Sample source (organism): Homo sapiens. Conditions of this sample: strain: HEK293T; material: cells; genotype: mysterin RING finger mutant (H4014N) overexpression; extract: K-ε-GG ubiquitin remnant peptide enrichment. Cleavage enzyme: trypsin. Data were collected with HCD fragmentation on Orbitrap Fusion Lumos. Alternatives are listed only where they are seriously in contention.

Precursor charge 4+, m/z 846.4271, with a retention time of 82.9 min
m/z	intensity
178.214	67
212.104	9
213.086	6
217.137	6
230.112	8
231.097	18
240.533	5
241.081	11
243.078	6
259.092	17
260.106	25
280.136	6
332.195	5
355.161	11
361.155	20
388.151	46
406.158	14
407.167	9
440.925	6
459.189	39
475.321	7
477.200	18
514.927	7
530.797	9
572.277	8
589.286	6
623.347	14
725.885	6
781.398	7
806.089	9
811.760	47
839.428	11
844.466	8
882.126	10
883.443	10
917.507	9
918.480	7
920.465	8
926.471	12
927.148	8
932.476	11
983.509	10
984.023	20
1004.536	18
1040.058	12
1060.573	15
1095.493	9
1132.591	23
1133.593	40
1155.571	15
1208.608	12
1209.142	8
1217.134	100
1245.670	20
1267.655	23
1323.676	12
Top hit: EEFAIMQTPAGELYDK[+114.0429]SIIQSAQQDSIKK
Match probability: 0.90
Lower-ranked matches: none in contention
Chemical formula: C147H236N38O51S
Share of listed intensity explained: 61%
Backbone bonds with an ion: 13 of 28
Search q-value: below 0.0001
Organism: Homo sapiens
Neutral mass: 3381.679 Da
Residues whose order the peaks leave open: I5-Q7, P9-E12, Y14-D15, K16-I18, A22-D25, S26-K29
Assignments: int(QT-H2O) at 212.104, int(QT) at 230.112, a2 at 231.097, b2-H2O at 241.081, b2 at 259.092, int(MQ) at 260.106, int(FAI) at 332.195, int(PAGE) at 355.161, int(MQT) at 361.155, b3-H2O at 388.151, b3 at 406.158, b4-H2O at 459.189, y4 at 475.321, b4 at 477.200, b5-H2O at 572.277, y11++ at 623.347, y21+++ at 811.760, y14++ at 844.466, y8 at 917.507, y16++ at 983.509, y9 at 1004.536, y17++ at 1040.058, y10 at 1132.591, y21-NH3++ at 1208.608, y21++ at 1217.134, y11 at 1245.670, y22++ at 1267.655